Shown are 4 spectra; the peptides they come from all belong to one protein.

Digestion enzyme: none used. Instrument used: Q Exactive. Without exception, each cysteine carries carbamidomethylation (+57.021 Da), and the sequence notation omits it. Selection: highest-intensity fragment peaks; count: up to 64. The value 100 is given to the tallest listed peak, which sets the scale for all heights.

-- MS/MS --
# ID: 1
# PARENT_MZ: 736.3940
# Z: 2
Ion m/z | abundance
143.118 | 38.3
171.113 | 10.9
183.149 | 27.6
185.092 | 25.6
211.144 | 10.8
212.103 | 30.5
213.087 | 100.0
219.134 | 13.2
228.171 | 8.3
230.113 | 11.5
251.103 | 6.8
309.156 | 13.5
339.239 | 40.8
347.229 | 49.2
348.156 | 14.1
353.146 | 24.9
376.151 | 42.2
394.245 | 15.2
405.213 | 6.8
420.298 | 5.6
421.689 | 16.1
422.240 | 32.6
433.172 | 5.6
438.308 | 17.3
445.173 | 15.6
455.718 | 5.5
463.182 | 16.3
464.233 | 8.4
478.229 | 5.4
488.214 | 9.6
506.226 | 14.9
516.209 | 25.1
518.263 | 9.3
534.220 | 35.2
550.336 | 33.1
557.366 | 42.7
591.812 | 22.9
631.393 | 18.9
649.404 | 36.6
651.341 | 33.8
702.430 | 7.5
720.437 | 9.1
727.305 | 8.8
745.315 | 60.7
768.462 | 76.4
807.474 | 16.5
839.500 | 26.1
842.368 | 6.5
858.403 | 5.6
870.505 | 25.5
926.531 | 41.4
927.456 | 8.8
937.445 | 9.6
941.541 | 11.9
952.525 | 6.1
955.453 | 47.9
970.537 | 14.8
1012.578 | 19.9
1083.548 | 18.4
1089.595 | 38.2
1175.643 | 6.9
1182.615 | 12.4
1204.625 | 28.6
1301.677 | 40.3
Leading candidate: GLPDYSAPNPIKVT
Estimated confidence: 0.99
Explained peaks:
143.118,a2
171.113,b2
219.134,y2
309.156,int(PNP)
339.239,int(PIK)
347.229,y3
376.151,int(PDY)
422.240,int(PNPI)
438.308,int(PIKV)
463.182,int(PDYS)
534.220,int(PDYSA)
550.336,int(PNPIK)
557.366,y5
649.404,int(PNPIKV)
651.341,y12++
768.462,y7
839.500,y8
926.531,y9
1089.595,y10
1204.625,y11
1301.677,y12

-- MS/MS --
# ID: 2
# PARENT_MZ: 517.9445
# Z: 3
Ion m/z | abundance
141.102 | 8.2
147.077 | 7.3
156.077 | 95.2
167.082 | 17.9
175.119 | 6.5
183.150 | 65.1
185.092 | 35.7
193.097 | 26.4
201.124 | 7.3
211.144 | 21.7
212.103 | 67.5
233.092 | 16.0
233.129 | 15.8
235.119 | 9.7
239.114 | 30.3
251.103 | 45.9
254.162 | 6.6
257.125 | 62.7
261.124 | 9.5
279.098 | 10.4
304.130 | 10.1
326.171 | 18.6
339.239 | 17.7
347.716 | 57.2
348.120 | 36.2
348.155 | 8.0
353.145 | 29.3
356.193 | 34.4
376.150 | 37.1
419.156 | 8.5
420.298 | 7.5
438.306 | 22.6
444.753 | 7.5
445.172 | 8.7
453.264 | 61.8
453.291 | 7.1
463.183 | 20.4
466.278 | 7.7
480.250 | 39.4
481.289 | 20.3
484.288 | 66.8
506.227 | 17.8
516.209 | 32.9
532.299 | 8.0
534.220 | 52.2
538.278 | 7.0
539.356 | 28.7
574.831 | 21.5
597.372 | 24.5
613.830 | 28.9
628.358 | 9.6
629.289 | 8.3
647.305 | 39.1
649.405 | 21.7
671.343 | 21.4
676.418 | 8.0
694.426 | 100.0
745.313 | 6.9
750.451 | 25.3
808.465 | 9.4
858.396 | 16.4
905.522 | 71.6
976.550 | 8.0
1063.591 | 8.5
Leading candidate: LPDYSAPNPIKVTH
Estimated confidence: 0.99
Explained peaks:
156.077,y1
183.150,a2
201.124,int(VT)
211.144,b2
212.103,int(PN)
233.092,int(YS-H2O)
239.114,y2-H2O
251.103,int(YS)
257.125,y2
279.098,int(DY)
326.171,b3
339.239,int(PIK)
347.716,y6++
356.193,y3
376.150,int(PDY)
438.306,int(PIKV)
444.753,y8-NH3++
453.264,y8++
463.183,int(PDYS)
466.278,y4-H2O
480.250,y13+++
484.288,y4
532.299,y10++
534.220,int(PDYSA)
539.356,int(PIKVT)
597.372,y5
613.830,y11++
629.289,b6-H2O
647.305,b6
649.405,int(PNPIKV)
671.343,y12++
676.418,y6-H2O
694.426,y6
808.465,y7
858.396,b8
905.522,y8
976.550,y9
1063.591,y10

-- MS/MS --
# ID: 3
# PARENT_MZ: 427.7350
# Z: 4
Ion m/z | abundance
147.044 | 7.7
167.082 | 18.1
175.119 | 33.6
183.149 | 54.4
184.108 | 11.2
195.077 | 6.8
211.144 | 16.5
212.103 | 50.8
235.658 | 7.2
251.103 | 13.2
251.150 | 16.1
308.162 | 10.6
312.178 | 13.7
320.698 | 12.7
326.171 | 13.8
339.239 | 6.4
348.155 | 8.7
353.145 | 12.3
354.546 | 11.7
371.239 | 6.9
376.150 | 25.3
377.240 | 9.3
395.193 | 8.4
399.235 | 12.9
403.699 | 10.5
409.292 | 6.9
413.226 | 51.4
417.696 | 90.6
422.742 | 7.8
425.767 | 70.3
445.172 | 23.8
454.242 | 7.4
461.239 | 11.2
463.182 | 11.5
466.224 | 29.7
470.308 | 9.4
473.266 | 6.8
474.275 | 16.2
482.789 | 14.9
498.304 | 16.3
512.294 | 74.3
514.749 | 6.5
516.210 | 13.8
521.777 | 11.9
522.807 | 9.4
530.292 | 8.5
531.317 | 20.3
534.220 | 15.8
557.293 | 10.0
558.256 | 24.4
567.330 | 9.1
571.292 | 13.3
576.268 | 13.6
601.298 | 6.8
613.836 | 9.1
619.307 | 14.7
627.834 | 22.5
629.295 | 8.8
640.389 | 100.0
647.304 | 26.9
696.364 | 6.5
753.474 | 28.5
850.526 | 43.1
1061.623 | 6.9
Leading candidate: LPDYSAPNPIKVTHR
Estimated confidence: 0.99
Explained peaks:
175.119,y1
183.149,a2
184.108,int(PN-CO)
211.144,b2
212.103,int(PN)
251.103,int(YS)
308.162,b3-H2O
312.178,y2
320.698,y5++
326.171,b3
339.239,int(PIK)
354.546,y9+++
376.150,int(PDY)
377.240,y6++
413.226,y3
425.767,y7++
463.182,int(PDYS)
474.275,y8-NH3++
482.789,y8++
512.294,y4
522.807,y9-NH3++
531.317,y9++
534.220,int(PDYSA)
558.256,b5-H2O
576.268,b5
619.307,a6
629.295,b6-H2O
640.389,y5
647.304,b6
753.474,y6
850.526,y7
1061.623,y9

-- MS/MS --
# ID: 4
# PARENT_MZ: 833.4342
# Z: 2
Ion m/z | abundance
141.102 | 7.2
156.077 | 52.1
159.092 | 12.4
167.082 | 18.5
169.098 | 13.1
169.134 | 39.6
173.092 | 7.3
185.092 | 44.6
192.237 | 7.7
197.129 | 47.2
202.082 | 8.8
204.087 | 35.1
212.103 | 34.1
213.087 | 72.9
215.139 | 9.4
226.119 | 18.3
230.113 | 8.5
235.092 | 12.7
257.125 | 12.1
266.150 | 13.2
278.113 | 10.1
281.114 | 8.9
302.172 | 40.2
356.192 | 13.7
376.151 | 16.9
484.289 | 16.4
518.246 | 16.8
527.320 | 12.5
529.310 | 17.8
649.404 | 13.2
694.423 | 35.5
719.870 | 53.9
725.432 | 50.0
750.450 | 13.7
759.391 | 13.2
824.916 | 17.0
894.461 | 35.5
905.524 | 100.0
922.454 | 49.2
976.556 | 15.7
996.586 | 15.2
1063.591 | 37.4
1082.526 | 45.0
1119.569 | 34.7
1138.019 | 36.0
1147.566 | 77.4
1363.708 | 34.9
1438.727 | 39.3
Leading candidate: GGLPDYSAPNPIKVTH
Estimated confidence: 0.99
Explained peaks:
156.077,y1
257.125,y2
356.192,y3
376.151,int(PDY)
484.289,y4
649.404,int(PNPIKV)
694.423,y6
719.870,y13++
824.916,precursor-NH3++
905.524,y8
976.556,y9
1063.591,y10
1438.727,y13

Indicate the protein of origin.
Extracellular sulfatase Sulf-2 (Sulf2, Q8CFG0, Mus musculus).

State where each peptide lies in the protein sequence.
GGLPDYSAPNPIKVTH (591-606), GLPDYSAPNPIKVT (592-605), LPDYSAPNPIKVTH (593-606), LPDYSAPNPIKVTHR (593-607).

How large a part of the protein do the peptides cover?
Covered: 17 of 875 residues = 2%.